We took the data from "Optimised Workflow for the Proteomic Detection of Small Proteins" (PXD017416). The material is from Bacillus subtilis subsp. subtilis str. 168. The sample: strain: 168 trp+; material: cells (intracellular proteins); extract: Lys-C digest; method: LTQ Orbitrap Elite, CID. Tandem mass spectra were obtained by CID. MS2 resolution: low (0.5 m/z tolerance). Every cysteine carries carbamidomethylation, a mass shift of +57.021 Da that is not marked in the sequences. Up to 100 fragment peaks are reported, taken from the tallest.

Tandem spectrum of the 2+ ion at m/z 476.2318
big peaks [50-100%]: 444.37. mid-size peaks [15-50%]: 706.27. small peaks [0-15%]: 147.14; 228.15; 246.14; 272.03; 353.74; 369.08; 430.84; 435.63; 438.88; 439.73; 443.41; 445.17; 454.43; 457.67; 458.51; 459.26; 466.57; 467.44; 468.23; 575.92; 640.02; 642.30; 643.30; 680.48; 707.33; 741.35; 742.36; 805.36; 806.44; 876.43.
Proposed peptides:
1. RDTM[Oxidation]GEVK 55%
2. another sequence or form 45%
Assignments:
* 706.27 = b6
* 246.14 = y2
* 467.44 = p-18(2+)
* 805.36 = b7
* 707.33 = b6 M+1
* 806.44 = b7 M+1
* 147.14 = y1